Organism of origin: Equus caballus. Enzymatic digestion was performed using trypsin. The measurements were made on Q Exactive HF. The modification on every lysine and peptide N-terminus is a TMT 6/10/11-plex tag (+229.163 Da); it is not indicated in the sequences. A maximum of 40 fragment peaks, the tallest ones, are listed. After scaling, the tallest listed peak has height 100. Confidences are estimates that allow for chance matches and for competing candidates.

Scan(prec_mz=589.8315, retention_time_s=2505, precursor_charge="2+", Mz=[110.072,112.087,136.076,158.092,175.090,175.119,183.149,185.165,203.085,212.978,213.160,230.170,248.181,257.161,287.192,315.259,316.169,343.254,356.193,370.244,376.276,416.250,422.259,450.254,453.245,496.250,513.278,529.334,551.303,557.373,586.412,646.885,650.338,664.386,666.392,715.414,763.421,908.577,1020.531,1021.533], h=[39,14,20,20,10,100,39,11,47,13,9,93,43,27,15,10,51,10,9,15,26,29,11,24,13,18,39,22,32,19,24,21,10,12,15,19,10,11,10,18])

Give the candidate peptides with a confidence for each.
WIHPPSGR
Estimated probability: 99%

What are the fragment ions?
175.119 [y1], 230.170 [whole tag], 513.278 [y5], 110.072 [imm H], 416.250 [b1], 529.334 [b2], 158.092 [y1-NH3], 496.250 [y5-NH3], 666.392 [b3], 112.087 [imm R-NH3], 650.338 [y6]

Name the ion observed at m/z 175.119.
Ion y1 is the peak at m/z 175.119: the last residue (R), charge 1+.